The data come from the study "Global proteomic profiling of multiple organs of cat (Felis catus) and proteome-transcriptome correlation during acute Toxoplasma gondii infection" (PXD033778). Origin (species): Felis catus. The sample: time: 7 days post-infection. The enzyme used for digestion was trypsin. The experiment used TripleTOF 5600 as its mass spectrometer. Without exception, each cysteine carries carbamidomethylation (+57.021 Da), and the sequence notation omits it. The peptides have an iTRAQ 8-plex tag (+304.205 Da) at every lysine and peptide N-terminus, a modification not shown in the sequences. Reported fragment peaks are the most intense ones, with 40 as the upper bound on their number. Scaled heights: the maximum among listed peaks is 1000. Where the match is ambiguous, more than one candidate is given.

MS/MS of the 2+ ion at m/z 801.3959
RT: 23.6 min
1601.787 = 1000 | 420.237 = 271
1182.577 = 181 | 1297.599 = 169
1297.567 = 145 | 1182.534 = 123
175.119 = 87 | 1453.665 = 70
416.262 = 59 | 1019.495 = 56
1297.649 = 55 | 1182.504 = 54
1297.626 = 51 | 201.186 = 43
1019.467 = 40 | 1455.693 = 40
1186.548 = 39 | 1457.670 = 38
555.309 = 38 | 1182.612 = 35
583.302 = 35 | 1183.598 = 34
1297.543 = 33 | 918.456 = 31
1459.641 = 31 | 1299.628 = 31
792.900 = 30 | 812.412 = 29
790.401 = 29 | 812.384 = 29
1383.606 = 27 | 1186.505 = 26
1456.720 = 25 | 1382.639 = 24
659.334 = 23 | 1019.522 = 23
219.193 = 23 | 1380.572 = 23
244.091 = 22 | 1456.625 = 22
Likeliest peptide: DYTQMNELQR
Est. probability: 0.99
Molecular formula: C60[13C]7H108N19[15N]O23S
Mass error: -3.1 ppm
Cleavages seen: 8 of 9
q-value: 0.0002
Source protein: Glutathione peroxidase (GPX1, A0ABI7ZUJ8)
Position in protein: 57-66
Taxon: Felis catus
Measured neutral mass: 1600.777 Da
Residues the ladder does not order: N6-E7
Peak assignments: 175.119 -> y1, 416.262 -> y3, 420.237 -> b1, 555.309 -> a2, 583.302 -> b2, 659.334 -> y5, 790.401 -> y6, 792.900 -> parent-NH3++, 812.412 -> b4, 918.456 -> y7, 1019.495 -> y8, 1182.577 -> y9, 1186.548 -> b7, 1299.628 -> b8, 1601.787 -> parent